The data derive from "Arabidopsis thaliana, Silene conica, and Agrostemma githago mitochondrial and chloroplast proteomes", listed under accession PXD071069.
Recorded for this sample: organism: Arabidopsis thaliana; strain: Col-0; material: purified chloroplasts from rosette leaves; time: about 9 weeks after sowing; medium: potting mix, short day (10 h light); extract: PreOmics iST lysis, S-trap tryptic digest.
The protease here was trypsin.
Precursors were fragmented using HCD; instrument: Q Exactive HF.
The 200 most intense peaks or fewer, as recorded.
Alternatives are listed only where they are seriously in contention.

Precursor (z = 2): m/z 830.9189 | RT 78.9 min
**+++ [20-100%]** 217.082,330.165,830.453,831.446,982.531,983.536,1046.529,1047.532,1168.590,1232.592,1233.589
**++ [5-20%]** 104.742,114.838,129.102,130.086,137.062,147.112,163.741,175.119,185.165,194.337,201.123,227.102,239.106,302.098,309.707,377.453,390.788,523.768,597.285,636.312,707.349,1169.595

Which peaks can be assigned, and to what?
175.119: y1+ +R; 636.312: y5+; 707.349: y6+ +A; 1046.529: y9+ +PEL; 523.768: y9++; 1232.592: y11+ +GE; 217.082: b2+ +TD; 330.165: b3+ +L; 982.531: y9-CH4SO+; 1168.590: y11-CH4SO+; 597.285: b6-H2O+; 227.102: int(EP); 983.536: y9-CH4SO+ iso1; 1047.532: y9+ iso1; 1169.595: y11-CH4SO+ iso1; 1233.589: y11+ iso1

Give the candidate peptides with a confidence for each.
TDLVGEPELASVM[Oxidation]QR 0.90